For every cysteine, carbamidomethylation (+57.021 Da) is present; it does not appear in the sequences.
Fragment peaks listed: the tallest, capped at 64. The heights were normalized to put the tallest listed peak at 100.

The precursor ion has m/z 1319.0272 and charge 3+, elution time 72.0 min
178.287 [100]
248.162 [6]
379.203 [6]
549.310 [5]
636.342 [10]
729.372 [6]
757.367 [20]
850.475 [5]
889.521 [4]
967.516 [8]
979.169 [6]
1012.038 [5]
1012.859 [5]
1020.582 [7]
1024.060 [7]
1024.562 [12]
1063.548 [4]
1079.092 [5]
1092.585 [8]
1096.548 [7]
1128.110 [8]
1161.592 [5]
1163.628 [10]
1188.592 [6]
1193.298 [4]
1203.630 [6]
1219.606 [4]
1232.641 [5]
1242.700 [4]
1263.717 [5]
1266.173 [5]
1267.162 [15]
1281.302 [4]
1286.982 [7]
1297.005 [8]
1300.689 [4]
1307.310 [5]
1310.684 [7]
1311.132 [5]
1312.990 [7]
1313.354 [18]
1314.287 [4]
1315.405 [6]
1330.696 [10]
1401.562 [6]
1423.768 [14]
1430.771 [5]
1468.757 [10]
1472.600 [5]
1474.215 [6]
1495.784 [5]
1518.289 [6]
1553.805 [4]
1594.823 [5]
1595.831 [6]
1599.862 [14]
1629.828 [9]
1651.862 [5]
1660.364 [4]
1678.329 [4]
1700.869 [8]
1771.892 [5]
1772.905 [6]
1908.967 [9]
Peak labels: y2 = 248.16; y3 = 379.20; y5 = 549.31; y6 = 636.34; y8 = 850.48; y10 = 1020.58; y15 = 1629.83; y16 = 1700.87; y17 = 1771.89; y18 = 1908.97; y21^2+ = 1161.59; y29^2+ = 1599.86; b7 = 757.37; b10 = 1096.55; b12 = 1310.68; b13 = 1423.77; b18^2+ = 1024.06; b19^2+ = 1092.59; b20^2+ = 1128.11; b21^2+ = 1163.63; b30^2+ = 1660.36; b29-H2O^2+ = 1594.82; b30-NH3^2+ = 1651.86; a7 = 729.37; precursor-NH3^3+ = 1313.35; b18^2+ M+1 = 1024.56; y17 M+1 = 1772.91
Leading candidate: LFSTGNHPIETLLPLYHLHAAGFEFEVATISGLMTK (confidence 90%)
Modified residues: none | Molecular formula: C184H280N44O51S | Share of listed intensity explained: 42% | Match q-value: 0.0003

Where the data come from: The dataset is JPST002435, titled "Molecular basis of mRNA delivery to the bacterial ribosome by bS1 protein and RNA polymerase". Sample: Escherichia coli. Sample details: fraction: peptide SEC fraction 5. Digestion was done with trypsin. Spectra were acquired by HCD fragmentation; the instrument was Orbitrap Fusion Lumos.